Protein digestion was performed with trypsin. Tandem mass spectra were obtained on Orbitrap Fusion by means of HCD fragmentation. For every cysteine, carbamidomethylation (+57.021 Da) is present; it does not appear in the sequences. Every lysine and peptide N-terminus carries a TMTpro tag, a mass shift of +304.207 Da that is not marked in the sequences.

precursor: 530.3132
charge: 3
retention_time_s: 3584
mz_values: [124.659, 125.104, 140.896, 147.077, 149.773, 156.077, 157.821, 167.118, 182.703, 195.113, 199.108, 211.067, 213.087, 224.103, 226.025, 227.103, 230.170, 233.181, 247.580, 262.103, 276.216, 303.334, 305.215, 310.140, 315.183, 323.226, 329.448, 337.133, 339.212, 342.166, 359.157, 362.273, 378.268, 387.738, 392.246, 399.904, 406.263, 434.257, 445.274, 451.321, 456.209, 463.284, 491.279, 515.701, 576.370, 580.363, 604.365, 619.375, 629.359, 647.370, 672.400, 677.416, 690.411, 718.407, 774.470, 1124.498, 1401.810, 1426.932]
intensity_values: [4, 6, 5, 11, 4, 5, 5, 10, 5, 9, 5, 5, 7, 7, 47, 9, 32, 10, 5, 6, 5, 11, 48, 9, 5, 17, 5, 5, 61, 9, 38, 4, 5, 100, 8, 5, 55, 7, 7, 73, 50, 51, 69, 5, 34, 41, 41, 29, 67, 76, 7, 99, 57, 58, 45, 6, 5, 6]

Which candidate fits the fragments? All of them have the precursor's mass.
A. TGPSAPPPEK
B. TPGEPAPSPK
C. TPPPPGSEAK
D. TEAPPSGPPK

Option A. Matched b and y fragment ions: 10 for A, 2 for B, 2 for C and 2 for D.

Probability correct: 0.99
Peak assignments: y4++ at 387.738; y3+ at 677.416; b4+ at 647.370; y1+ at 451.321; b4-H2O+ at 629.359; y3++ at 339.212; b5+ at 718.407; a5+ at 690.411; b1+ at 406.263; b2+ at 463.284; tag ion at 305.215; y4+ at 774.470; y2+ at 580.363; a4+ at 619.375; PP-CO internal at 167.118; PP internal at 195.113; PE internal at 227.103; b2-H2O+ at 445.274; a1+ at 378.268; PE-CO internal at 199.108